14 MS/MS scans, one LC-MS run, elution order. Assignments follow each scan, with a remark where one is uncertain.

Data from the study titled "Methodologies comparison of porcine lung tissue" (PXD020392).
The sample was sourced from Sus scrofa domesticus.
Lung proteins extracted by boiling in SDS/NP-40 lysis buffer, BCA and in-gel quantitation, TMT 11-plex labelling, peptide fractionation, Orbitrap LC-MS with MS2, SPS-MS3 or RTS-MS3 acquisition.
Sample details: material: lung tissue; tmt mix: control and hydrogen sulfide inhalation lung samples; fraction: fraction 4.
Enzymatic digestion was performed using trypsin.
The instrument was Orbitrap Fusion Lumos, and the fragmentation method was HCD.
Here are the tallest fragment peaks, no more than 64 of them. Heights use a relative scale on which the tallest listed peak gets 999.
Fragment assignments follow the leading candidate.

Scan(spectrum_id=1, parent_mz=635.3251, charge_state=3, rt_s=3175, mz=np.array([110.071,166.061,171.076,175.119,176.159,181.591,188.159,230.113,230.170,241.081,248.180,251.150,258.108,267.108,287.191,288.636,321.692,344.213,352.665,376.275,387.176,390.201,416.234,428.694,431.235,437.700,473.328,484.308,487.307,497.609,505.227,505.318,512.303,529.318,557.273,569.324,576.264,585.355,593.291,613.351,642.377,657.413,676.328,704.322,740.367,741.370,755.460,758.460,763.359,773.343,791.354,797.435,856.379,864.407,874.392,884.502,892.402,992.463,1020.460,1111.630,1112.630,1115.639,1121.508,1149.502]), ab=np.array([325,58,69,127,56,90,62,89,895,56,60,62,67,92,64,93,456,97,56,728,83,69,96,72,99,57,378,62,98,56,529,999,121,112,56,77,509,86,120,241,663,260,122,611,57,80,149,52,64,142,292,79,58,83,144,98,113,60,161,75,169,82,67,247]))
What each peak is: 110.07 (imm H) | 230.11 (int. TQ) | 230.17 (cleaved tag) | 251.15 (int. IH) | 258.11 (int. QE) | 267.11 (int. HE) | 321.69 (y3++) | 376.28 (y1) | 390.20 (b1) | 487.31 (y2-H2O) | 505.23 (b2) | 505.32 (y2) | 576.26 (b3) | 642.38 (y3) | 676.33 (a4) | 704.32 (b4) | 755.46 (y4) | 763.36 (a5) | 773.34 (b5-H2O) | 791.35 (b5) | 864.41 (a6) | 874.39 (b6-H2O) | 884.50 (y5) | 892.40 (b6) | 992.46 (a7) | 1020.46 (b7) | 1121.51 (a8) | 1149.50 (b8)
Call: [TMT6plex]-C[Carbamidomethyl]DAQSTQEIHEK[TMT6plex]
P(correct): 99%
Alternative assignments: none
Calculated mass: 1902.9511 Da; Specificity: one end was not made by the enzyme

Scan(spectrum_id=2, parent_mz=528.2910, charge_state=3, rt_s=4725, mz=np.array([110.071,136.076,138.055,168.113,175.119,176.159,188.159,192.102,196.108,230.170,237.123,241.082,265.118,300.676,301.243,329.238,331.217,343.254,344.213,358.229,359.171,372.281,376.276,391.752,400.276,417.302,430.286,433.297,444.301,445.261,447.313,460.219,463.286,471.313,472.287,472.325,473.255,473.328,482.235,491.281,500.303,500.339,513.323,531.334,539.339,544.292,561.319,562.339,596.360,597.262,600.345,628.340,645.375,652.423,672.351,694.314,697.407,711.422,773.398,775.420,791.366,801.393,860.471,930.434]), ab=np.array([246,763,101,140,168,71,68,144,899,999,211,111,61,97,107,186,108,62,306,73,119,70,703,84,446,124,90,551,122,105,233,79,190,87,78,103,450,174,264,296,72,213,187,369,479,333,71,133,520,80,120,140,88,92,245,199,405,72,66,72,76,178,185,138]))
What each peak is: 136.08 (imm Y) | 230.17 (cleaved tag) | 344.21 (b1) | 376.28 (y1) | 445.26 (a2) | 473.26 (b2) | 539.34 (y2) | 544.29 (b3) | 652.42 (y3) | 672.35 (b4) | 773.40 (a5) | 801.39 (b5) | 930.43 (b6)
Call: [TMT6plex]-NEAQEEIYK[TMT6plex] selected as M+1
P(correct): 99%
Alternative assignments: none
Calculated mass: 1580.8452 Da

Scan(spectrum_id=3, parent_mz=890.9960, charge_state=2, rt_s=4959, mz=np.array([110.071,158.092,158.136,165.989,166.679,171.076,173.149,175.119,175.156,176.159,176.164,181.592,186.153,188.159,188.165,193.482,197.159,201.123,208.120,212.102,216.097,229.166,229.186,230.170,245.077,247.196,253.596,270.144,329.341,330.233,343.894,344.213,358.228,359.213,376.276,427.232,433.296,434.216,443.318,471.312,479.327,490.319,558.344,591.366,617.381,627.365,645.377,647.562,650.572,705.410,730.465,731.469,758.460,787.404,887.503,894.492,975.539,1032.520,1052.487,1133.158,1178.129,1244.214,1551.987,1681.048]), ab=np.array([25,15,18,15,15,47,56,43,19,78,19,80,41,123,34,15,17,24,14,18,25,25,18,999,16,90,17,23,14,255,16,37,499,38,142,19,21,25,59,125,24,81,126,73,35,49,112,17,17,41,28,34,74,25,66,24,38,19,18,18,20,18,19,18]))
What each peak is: 201.12 (int. IS) | 216.10 (int. TN) | 230.17 (cleaved tag) | 330.23 (a1) | 358.23 (b1) | 376.28 (y1) | 443.32 (a2) | 471.31 (b2) | 490.32 (y2) | 558.34 (b3) | 591.37 (y3) | 617.38 (a4) | 627.37 (b4-H2O) | 645.38 (b4) | 705.41 (y4) | 730.47 (a5) | 731.47 (a5 isotope) | 758.46 (b5) | 887.50 (b6)
Call: [TMT6plex]-QISSLESTNTNK[TMT6plex] selected as M+1
P(correct): 99%
Alternative assignments: none
Calculated mass: 1778.9780 Da

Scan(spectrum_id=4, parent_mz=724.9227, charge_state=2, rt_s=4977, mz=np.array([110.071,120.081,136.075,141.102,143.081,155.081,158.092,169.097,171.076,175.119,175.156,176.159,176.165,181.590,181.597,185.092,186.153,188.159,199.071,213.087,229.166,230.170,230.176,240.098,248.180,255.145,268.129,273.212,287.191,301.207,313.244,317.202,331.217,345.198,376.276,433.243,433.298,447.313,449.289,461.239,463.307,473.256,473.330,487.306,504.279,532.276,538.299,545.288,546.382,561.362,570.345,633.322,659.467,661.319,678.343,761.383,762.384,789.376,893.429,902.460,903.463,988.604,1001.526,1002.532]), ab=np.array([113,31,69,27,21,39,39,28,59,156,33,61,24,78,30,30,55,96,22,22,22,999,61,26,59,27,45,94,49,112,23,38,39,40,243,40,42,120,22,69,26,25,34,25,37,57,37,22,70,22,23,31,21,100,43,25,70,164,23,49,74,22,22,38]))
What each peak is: 230.17 (cleaved tag) | 273.21 (a1) | 301.21 (b1) | 376.28 (y1) | 433.24 (a2) | 447.31 (y2) | 461.24 (b2) | 504.28 (a3) | 532.28 (b3) | 546.38 (y3) | 633.32 (a4) | 659.47 (y4) | 661.32 (b4) | 761.38 (a5) | 762.38 (a5 isotope) | 789.38 (b5) | 902.46 (b6) | 903.46 (b6 isotope) | 1001.53 (b7) | 1002.53 (b7 isotope)
Call: [TMT6plex]-AC[Carbamidomethyl]AEQIVAK[TMT6plex] selected as M+1
P(correct): 99%
Alternative assignments: none
Calculated mass: 1446.8270 Da

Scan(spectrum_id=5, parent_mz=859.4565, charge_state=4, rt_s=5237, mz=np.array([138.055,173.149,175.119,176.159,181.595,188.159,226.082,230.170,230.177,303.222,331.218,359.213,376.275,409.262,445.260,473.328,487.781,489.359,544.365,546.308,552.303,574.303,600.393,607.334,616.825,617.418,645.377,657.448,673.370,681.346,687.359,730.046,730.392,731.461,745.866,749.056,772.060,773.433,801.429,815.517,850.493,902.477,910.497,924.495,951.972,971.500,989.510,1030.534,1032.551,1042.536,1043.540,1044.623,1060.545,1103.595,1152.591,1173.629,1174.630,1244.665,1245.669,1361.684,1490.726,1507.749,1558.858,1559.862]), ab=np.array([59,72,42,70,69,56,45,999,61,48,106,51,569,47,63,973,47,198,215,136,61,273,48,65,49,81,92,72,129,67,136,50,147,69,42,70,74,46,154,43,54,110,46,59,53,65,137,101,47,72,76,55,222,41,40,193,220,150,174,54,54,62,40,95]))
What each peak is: 230.17 (cleaved tag) | 331.22 (a1) | 359.21 (b1) | 376.28 (y1) | 487.78 (b4++) | 489.36 (y2) | 552.30 (b5++) | 600.39 (y3-NH3) | 616.83 (b6++) | 617.42 (y3) | 681.35 (b7++) | 687.36 (b11+++) | 730.05 (b12+++) | 731.46 (y4) | 745.87 (b8++) | 749.06 (b13+++) | 924.50 (b9++) | 1030.53 (b11++) | 1103.60 (b5) | 1361.68 (b7) | 1490.73 (b8)
Call: [TMT6plex]-EK[TMT6plex]EEEEEEK[TMT6plex]PN[Deamidated]QGSIEENQIK[TMT6plex] selected as M+1
P(correct): 85%
Alternative assignments: none
Calculated mass: 3432.7919 Da

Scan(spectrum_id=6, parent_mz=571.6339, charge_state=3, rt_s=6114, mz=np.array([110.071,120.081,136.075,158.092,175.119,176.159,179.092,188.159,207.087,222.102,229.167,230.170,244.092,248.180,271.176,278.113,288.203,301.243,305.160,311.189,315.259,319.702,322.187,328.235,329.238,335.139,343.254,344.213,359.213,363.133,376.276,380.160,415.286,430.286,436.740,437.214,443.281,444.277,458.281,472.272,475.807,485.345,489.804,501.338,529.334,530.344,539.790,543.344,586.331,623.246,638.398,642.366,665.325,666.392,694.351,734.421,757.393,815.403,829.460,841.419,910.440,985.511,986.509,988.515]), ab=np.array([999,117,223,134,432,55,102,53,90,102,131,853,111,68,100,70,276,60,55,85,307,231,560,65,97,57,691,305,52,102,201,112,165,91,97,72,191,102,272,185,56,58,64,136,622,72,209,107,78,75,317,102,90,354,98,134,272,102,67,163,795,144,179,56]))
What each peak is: 110.07 (imm H) | 120.08 (imm F) | 136.08 (imm Y) | 158.09 (y1-NH3) | 175.12 (y1) | 179.09 (int. HS[Dehydrated]-CO) | 207.09 (int. HS[Dehydrated]) | 230.17 (cleaved tag) | 244.09 (int. NE) | 271.18 (y2-NH3) | 278.11 (int. YN) | 288.20 (y2) | 315.26 (a1) | 343.25 (b1) | 380.16 (int. S[Dehydrated]FY) | 436.74 (b5++) | 501.34 (a2) | 529.33 (b2) | 638.40 (a3) | 666.39 (b3) | 694.35 (y5) | 841.42 (y6) | 910.44 (y7)
Call: [TMT6plex]-IWHHS[Dehydrated]FYNELR
P(correct): 90%
Alternative assignments: none
Calculated mass: 1711.8786 Da

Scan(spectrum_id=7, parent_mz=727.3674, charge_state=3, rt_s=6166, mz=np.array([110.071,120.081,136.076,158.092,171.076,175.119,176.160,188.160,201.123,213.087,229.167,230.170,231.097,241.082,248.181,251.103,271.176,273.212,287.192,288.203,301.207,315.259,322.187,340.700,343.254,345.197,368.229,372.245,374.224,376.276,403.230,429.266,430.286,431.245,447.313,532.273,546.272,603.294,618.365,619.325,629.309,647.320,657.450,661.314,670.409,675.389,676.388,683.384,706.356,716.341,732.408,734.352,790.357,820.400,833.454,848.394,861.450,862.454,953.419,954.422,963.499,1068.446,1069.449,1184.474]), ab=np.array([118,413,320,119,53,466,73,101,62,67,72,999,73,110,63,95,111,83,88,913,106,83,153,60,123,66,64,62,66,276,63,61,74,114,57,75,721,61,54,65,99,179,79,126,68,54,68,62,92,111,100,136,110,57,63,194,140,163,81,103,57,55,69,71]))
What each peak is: 158.09 (y1-NH3) | 175.12 (y1) | 230.17 (cleaved tag) | 271.18 (y2-NH3) | 287.19 (b1) | 288.20 (y2) | 374.22 (b2) | 431.25 (b3) | 546.27 (b4) | 619.33 (a5) | 629.31 (b5-H2O) | 647.32 (b5) | 706.36 (a6) | 716.34 (b6-H2O) | 734.35 (b6)
Call: [TMT6plex]-GSGDTSSLIDPDTSLSELR selected as M+1
P(correct): 99%
Alternative assignments: none
Calculated mass: 2178.0855 Da

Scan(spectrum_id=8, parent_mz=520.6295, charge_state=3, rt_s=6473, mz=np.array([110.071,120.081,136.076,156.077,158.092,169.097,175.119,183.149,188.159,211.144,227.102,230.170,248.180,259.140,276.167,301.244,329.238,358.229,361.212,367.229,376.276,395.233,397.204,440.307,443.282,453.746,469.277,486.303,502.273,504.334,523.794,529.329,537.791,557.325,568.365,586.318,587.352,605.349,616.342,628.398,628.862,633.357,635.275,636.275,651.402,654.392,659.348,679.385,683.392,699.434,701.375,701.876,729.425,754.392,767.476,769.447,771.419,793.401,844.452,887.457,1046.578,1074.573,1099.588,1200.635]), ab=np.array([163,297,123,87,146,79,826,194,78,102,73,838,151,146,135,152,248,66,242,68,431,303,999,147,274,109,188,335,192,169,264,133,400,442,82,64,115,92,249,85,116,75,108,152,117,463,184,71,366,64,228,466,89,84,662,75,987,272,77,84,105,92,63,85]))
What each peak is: 158.09 (y1-NH3) | 175.12 (y1) | 230.17 (cleaved tag) | 259.14 (y2-NH3) | 276.17 (y2) | 301.24 (a1) | 329.24 (b1) | 443.28 (b2) | 469.28 (y4-NH3) | 486.30 (y4) | 529.33 (a3) | 557.33 (b3) | 654.39 (y6) | 767.48 (y7) | 793.40 (b5) | 887.46 (y8-NH3) | 1046.58 (a8) | 1074.57 (b8) | 1099.59 (y10-H2O)
Call: [TMT6plex]-VNNVDLPAPITR and a sodium ion in place of a proton (+21.982 Da), position not fixed by the fragments
P(correct): 90%
Alternative assignments: none

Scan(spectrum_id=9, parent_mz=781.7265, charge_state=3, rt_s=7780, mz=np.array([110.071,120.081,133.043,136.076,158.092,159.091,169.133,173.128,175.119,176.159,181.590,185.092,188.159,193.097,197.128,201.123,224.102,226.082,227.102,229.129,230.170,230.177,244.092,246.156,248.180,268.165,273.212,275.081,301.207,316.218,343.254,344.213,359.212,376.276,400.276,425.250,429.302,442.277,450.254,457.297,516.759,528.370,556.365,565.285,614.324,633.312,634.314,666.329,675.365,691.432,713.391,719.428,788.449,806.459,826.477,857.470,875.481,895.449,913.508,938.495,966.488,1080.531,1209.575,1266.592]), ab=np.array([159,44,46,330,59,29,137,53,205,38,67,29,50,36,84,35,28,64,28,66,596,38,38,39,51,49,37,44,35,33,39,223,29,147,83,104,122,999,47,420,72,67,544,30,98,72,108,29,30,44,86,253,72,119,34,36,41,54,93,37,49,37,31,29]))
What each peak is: 133.04 (imm C(cam)) | 136.08 (imm Y) | 158.09 (y1-NH3) | 169.13 (int. PV-CO) | 173.13 (int. SL-CO) | 175.12 (y1) | 197.13 (int. PV) | 201.12 (int. SL) | 226.08 (int. NE-H2O) | 229.13 (y2-NH3) | 230.17 (cleaved tag) | 244.09 (int. NE) | 246.16 (y2) | 268.17 (int. PVA) | 275.08 (int. C[Carbamidomethyl]N) | 316.22 (a1) | 344.21 (b1) | 425.25 (y4-NH3) | 429.30 (a2) | 442.28 (y4) | 457.30 (b2) | 528.37 (a3) | 556.37 (b3) | 614.32 (y6) | 691.43 (a4) | 713.39 (y7) | 719.43 (b4) | 788.45 (b5-H2O) | 806.46 (b5) | 826.48 (y8) | 913.51 (y9) | 938.50 (a6) | 966.49 (b6) | 1080.53 (b7) | 1209.58 (b8) | 1266.59 (b9)
Call: [TMT6plex]-NIVYSC[Carbamidomethyl]NEGYSLVGDPVAR selected as M+1
P(correct): 99%
Alternative assignments: none
Calculated mass: 2341.1575 Da

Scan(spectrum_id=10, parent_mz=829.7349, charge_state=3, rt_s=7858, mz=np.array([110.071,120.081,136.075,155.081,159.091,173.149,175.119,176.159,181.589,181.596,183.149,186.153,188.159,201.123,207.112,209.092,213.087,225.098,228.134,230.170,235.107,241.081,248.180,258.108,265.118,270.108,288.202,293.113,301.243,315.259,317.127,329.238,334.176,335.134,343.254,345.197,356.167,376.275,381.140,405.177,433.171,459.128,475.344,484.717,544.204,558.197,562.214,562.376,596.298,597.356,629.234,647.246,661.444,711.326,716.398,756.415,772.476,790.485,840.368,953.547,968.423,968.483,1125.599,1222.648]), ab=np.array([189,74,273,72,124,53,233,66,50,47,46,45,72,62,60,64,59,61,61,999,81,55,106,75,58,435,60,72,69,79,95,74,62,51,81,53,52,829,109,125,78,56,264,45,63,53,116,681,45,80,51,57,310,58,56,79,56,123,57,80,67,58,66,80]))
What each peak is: 136.08 (imm Y) | 228.13 (int. GVA) | 230.17 (cleaved tag) | 270.11 (int. PGD) | 317.13 (int. C[Carbamidomethyl]GV) | 334.18 (int. VAY) | 376.28 (y1) | 433.17 (int. PGDY) | 459.13 (b5-H2O) | 475.34 (y2) | 558.20 (b6-H2O) | 562.21 (int. PGDYE) | 562.38 (y3) | 629.23 (b7-H2O) | 647.25 (b7) | 661.44 (y4) | 772.48 (y5-H2O) | 790.49 (y5) | 953.55 (y6) | 1125.60 (y8) | 1222.65 (y9)
Call: DGSC[Carbamidomethyl]GVAYVVQEPGDYEVSVK[TMT6plex]
P(correct): 90%
Alternative assignments: none
Calculated mass: 2486.1838 Da; Protein match: Filamin A, alpha (FLNA, A0A0B8RSX6)

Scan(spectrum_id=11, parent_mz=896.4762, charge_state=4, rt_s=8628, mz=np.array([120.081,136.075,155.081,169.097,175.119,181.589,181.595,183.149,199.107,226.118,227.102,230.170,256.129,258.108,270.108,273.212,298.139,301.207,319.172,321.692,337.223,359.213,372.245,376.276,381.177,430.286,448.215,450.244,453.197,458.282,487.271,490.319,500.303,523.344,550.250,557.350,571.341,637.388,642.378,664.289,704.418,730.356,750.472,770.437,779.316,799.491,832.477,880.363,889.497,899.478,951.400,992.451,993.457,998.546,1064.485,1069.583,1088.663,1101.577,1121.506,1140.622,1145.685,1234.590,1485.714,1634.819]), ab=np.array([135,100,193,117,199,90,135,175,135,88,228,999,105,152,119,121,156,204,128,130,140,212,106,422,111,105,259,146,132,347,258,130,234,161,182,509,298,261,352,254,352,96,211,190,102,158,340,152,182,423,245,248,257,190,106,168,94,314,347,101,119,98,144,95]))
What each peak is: 120.08 (imm F) | 226.12 (int. PGA) | 230.17 (cleaved tag) | 258.11 (int. AQ[Deamidated]G) | 273.21 (a1) | 298.14 (int. PEA) | 301.21 (b1) | 372.25 (b2) | 376.28 (y1) | 381.18 (int. EPGP) | 453.20 (int. PPEE) | 490.32 (y2) | 500.30 (b3) | 550.25 (int. PPPEE) | 571.34 (b4) | 637.39 (y3) | 642.38 (b5) | 750.47 (y4) | 770.44 (b6) | 899.48 (b7) | 998.55 (b8) | 1069.58 (b9) | 1088.66 (y8) | 1140.62 (b10) | 1145.69 (y9)
Call: [TMT6plex]-AAQAAQEVAAPAPPPEEPGPEAQ[Deamidated]GPGALLFNK[TMT6plex]
P(correct): 85%
Alternative assignments: [TMT6plex]-AAQAAQEVAAPAPPPEEPGPEAQGPGALLFNK[TMT6plex] selected as M+1 [5%]
Deamidation and a 13C precursor both add about 1 Da.
Calculated mass: 3581.8772 Da

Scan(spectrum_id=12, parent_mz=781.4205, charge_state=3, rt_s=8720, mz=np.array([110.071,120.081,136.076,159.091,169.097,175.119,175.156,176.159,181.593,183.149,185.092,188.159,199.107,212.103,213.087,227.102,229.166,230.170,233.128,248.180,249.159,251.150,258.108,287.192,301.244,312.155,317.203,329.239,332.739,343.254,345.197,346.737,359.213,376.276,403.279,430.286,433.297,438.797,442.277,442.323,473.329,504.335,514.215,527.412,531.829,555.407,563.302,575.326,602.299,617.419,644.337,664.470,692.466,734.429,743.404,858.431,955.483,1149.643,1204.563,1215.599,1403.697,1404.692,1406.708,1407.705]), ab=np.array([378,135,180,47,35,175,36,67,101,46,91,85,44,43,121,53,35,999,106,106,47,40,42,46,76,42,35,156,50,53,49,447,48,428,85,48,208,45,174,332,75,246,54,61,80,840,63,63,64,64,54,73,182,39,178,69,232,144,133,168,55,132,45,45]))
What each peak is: 110.07 (imm H) | 136.08 (imm Y) | 175.12 (y1) | 230.17 (cleaved tag) | 258.11 (int. AAD) | 301.24 (a1) | 312.16 (int. PDV) | 329.24 (b1) | 346.74 (b4++) | 403.28 (b5++) | 438.80 (b6++) | 442.28 (y4-CH4SO) | 442.32 (b2) | 514.22 (int. PDVSD) | 527.41 (a3) | 531.83 (b8++) | 555.41 (b3) | 644.34 (y6-CH4SO) | 664.47 (a4) | 692.47 (b4) | 743.40 (y7-CH4SO) | 858.43 (y8-CH4SO) | 955.48 (y9-CH4SO) | 1215.60 (y11-CH4SO)
Call: [TMT6plex]-VLLHLAADPYPDVSDLAM[Oxidation]R selected as M+1
P(correct): 50%
Alternative assignments: [TMT6plex]-VLLHLAADP[Oxidation]YPDVSDLAMR selected as M+1 [10%]; [TMT6plex]-VLLHLAADPYP[Oxidation]DVSDLAMR selected as M+1 [10%]
Positional isomers that this scan does not fully resolve.

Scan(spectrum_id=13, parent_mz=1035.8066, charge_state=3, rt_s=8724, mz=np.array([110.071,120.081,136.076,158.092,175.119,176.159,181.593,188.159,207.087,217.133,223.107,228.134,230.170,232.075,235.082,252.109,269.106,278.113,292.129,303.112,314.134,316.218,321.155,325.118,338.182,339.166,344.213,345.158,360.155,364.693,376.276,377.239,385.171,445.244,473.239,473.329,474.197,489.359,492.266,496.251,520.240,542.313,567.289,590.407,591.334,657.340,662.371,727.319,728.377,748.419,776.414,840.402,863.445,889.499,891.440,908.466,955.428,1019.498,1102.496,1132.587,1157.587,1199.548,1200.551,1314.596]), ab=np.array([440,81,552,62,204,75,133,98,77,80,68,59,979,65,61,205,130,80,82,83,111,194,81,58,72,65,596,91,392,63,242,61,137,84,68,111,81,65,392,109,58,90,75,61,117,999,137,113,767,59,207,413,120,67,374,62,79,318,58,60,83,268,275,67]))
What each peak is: 110.07 (imm H) | 120.08 (imm F) | 136.08 (imm Y) | 158.09 (y1-NH3) | 175.12 (y1) | 228.13 (int. LN) | 230.17 (cleaved tag) | 232.08 (int. C[Carbamidomethyl]A) | 252.11 (int. HN) | 269.11 (int. MH) | 278.11 (int. NY) | 292.13 (int. YQ) | 303.11 (int. C[Carbamidomethyl]AA) | 314.13 (int. PTD) | 316.22 (a1) | 321.16 (y2-NH3) | 338.18 (y2) | 344.21 (b1) | 345.16 (int. IC[Carbamidomethyl]A) | 360.16 (int. PFD) | 385.17 (int. PTDA) | 473.24 (int. PFDI) | 474.20 (int. NPFD) | 496.25 (y4) | 542.31 (b3) | 567.29 (y5) | 657.34 (b4) | 727.32 (y6) | 728.38 (b5) | 840.40 (y7) | 863.45 (a6) | 891.44 (b6) | 955.43 (y8) | 1019.50 (b7) | 1102.50 (y9) | 1132.59 (b8) | 1199.55 (y10) | 1200.55 (y10 isotope)
Call: [TMT6plex]-NPTDAYQLNYDMHNPFDIC[Carbamidomethyl]AASYR
P(correct): 99%
Alternative assignments: none
Calculated mass: 3104.3959 Da

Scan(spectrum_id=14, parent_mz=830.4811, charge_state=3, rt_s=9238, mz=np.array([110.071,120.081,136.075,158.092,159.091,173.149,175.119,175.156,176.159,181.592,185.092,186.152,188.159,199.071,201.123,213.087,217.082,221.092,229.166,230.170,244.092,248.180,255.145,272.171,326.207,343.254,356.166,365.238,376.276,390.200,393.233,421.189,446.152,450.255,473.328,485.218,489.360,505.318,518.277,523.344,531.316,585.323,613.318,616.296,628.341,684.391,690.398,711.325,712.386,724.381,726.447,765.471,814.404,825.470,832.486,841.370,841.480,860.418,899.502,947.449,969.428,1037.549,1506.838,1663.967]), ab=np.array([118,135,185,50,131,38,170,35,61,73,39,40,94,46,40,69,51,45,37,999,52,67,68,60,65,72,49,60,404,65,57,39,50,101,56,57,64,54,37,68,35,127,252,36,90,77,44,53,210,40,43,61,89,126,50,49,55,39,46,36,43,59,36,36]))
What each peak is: 120.08 (imm F) | 136.08 (imm Y) | 230.17 (cleaved tag) | 365.24 (a1) | 376.28 (y1) | 390.20 (int. ELF) | 393.23 (b1) | 450.26 (b2) | 523.34 (y2) | 585.32 (a3) | 613.32 (b3) | 684.39 (a4) | 712.39 (b4) | 726.45 (y8++) | 765.47 (y4) | 825.47 (b5) | 832.49 (y10++) | 899.50 (int. PDITK[TMT6plex]D) | 1037.55 (b7) | 1663.97 (y10)
Call: [TMT6plex]-YGYVLPDITK[TMT6plex]DELFK[TMT6plex] selected as M+1
P(correct): 99%
Alternative assignments: none
Calculated mass: 2487.4233 Da